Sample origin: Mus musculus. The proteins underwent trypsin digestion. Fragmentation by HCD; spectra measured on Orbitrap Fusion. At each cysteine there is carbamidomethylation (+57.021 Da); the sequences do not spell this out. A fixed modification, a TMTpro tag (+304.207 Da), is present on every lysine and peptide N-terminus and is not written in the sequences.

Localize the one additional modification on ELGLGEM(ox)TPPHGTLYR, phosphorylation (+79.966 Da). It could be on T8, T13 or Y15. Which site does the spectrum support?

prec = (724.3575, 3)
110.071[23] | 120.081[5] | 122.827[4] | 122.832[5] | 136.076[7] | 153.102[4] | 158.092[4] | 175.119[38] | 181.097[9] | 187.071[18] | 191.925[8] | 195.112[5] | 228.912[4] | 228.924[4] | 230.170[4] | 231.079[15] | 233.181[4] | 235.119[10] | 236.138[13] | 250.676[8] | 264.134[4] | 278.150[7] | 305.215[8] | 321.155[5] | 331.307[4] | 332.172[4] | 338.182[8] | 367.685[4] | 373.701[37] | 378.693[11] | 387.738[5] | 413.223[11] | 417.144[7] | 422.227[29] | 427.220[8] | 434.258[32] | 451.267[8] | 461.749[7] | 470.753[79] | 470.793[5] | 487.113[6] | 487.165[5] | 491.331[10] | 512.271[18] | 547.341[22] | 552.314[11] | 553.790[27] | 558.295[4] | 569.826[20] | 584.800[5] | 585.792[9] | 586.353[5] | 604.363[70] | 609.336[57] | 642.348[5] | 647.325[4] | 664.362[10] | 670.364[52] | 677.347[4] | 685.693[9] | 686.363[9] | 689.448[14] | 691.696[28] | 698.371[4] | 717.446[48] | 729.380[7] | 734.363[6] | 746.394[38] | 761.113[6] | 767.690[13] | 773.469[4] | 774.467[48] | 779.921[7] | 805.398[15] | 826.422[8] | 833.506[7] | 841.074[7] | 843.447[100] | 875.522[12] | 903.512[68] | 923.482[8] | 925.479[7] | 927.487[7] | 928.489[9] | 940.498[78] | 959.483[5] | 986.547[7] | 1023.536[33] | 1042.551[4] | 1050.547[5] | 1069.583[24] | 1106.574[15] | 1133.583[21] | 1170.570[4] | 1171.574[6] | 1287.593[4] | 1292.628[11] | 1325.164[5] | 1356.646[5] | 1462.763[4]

It is on T8, making the peptide ELGLGEM(ox)T(ph)PPHGTLYR. Modification at T8 explains y8²⁺ at 470.753, y7 at 843.447 and y8 at 940.498; modification at T13 does not. Placement on T8 fits y8²⁺ at 470.753, y7 at 843.447 and y8 at 940.498; placement on Y15 does not.

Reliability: almost certain, 99%
Peak labels: 110.071 imm H, 136.076 imm Y, 158.092 y1-NH3, 175.119 y1, 187.071 internal-GE, 195.112 internal-PP, 235.119 internal-PH, 305.215 cleaved tag, 321.155 y2-NH3, 332.172 internal-PPH, 338.182 y2, 373.701 y6²⁺, 413.223 y7-H2O²⁺, 422.227 y7²⁺, 434.258 b1, 451.267 y3, 461.749 y8-H2O²⁺, 470.753 y8²⁺, 512.271 y9-H3PO4²⁺, 547.341 b2, 552.314 y4, 585.792 y10-H3PO4²⁺, 586.353 b3-H2O, 604.363 b3, 609.336 y5, 689.448 a4, 691.696 p-H3PO4³⁺, 717.446 b4, 746.394 y6, 774.467 b5, 826.422 y7-NH3, 843.447 y7, 903.512 b6, 940.498 y8, 986.547 b7-CH4SO, 1023.536 y9-H3PO4, 1050.547 b7, 1133.583 b8-H3PO4, 1170.570 y10-H3PO4, 1171.574 y10-H3PO4 M+1, 1356.646 y12-H3PO4